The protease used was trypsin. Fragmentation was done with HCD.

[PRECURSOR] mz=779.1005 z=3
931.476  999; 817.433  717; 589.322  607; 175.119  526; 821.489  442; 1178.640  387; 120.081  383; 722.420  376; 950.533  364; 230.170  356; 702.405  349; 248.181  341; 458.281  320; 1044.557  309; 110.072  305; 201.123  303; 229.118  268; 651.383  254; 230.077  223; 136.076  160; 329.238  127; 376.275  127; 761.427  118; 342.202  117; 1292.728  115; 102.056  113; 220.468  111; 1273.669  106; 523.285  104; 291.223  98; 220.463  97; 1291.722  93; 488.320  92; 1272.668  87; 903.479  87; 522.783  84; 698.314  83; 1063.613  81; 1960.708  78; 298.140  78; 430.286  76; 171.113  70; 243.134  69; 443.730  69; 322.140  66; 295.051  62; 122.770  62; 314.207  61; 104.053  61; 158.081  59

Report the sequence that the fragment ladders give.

Since the precursor at m/z 779.1005 has charge 3+, its neutral mass is 2334.280 Da.

y series read C-terminus first; origin at water plus a proton (19.018):
y1 175.119: +156.101 = R
y? 488.320: +313.201 = residues not identified by this step
y? 651.383: +163.063 = Y
y? 722.420: +71.037 = A
y? 821.489: +99.069 = V
y? 950.533: +129.044 = E
y? 1063.613: +113.080 = L/I
y? 1178.640: +115.027 = D
y? 1291.722: +113.082 = L/I
Difference between MH+ and the last y ion: 1043.56 = residues not identified by this step

From the N-terminus, the b series, with one proton (1.007) as its origin:
b1 329.238: +328.231 = V with the terminal +229.16
b2 458.281: +129.043 = E
b3 589.322: +131.041 = M
b4 702.405: +113.083 = L/I
b5 817.433: +115.028 = D
b6 931.476: +114.043 = N
b7 1044.557: +113.081 = L/I
b9 1272.668: +228.111 = a gap consistent with D + L/I, or E + V, or M + P

Putting the steps together: [+229.1629]-VEMLDNLLDLEVAY{313.201}R. This is not a full sequence. Mass does not tell L from I, so L stands for either.

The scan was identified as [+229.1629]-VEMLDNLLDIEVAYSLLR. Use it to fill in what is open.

The gap of 313.201 is SLL, calculated 313.200.
Total: 2334.271 Da calculated, 2334.280 Da from the precursor.

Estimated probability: 99%
Peak assignments:
102.056  immonium E
104.053  immonium M
136.076  immonium Y
171.113  VA internal
175.119  y1
201.123  SL internal
229.118  LD internal
230.077  DN internal
230.170  tag ion
243.134  IE internal
314.207  SLL internal
322.140  AYS internal
329.238  b1
342.202  LLD internal
430.286  a2
458.281  b2
488.320  y4
589.322  b3
651.383  y5
702.405  b4
722.420  y6
817.433  b5
821.489  y7
903.479  a6
931.476  b6
950.533  y8
1044.557  b7
1063.613  y9
1178.640  y10
1272.668  b9
1273.669  b9 13C
1291.722  y11
1292.728  y11 13C